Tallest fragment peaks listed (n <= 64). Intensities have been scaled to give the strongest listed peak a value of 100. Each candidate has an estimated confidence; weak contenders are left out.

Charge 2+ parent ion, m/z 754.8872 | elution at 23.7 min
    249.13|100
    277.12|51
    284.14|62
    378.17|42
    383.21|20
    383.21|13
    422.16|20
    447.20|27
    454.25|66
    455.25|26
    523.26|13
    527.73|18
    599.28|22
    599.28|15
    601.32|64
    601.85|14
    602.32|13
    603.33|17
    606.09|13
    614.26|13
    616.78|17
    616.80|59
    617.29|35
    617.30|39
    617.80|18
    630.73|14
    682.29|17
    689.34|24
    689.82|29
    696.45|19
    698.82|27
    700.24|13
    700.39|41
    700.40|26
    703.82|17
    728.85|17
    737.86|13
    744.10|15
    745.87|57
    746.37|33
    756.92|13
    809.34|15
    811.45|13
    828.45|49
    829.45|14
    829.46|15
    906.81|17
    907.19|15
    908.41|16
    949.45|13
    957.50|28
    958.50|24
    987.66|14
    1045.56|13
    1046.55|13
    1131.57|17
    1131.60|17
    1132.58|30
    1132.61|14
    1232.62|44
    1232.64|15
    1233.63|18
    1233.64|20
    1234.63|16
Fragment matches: 249.13 is a2; 277.12 is b2; 284.14 is y2; 378.17 is b3; 383.21 is y3; 447.20 is b4-H2O; 454.25 is y4; 455.25 is y4 13C; 601.32 is y5; 616.80 is y11^2; 700.39 is y6; 745.87 is precursor-H2O^2; 809.34 is b7; 811.45 is y7-NH3; 828.45 is y7; 829.45 is y7 13C; 908.41 is b8; 957.50 is y8; 1131.57 is y10; 1232.62 is y11
Likeliest peptide: LYTSSEQVFAVHK
Certainty: 99%
PTMs: none
Precursor error: -4.8 ppm
Intensity explained: 50%
Bonds covered: 9 of 12
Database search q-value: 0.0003
Neutral mass: 1507.760 Da
Order taken from the database: L1-Y2, H12-K13

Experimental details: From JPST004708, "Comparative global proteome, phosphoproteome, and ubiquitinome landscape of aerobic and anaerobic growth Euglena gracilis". The sample under study is from Euglena gracilis. Conditions of this sample: strain: NIES-48; material: cells; treatment: anaerobic (sealed, dark, no shaking, 2 days); medium: nitrogen-free modified Cramer-Myers medium pH 3.5; extract: K-epsilon-GG ubiquitin remnant peptide enrichment; method: timsTOF HT, 60 min gradient, DDA. The proteins underwent trypsin digestion. MS2 resolution: low (0.5 m/z tolerance).